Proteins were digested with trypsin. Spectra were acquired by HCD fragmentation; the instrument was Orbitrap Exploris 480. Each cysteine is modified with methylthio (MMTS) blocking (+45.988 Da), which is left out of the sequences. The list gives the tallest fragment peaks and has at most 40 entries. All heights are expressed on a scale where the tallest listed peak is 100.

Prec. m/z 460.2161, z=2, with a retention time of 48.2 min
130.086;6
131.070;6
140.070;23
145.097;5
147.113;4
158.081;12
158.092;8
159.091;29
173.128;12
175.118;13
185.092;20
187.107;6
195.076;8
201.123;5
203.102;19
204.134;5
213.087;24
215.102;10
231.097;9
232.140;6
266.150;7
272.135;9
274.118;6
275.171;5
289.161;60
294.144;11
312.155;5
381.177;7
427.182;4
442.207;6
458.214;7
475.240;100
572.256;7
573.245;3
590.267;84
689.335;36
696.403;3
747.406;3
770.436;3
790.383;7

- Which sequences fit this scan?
  ETVDWGGR, probability 99%

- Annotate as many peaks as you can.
  158.09 (y1-NH3), 159.09 (W immonium), 173.13 (int TV-CO), 175.12 (y1), 187.11 (int VD-CO), 201.12 (int TV), 203.10 (a2), 213.09 (b2-H2O), 215.10 (int VD), 231.10 (b2), 232.14 (y2), 272.14 (y3-NH3), 289.16 (y3), 312.16 (b3-H2O), 427.18 (b4-H2O), 458.21 (y4-NH3), 475.24 (y4), 572.26 (y5-H2O), 573.25 (y5-NH3), 590.27 (y5), 689.34 (y6), 790.38 (y7)

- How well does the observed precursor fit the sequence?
  With a calculated m/z of 460.2170, the error comes to -2.1 ppm.

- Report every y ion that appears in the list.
  y1, y2, y3, y4, y5, y6 and y7.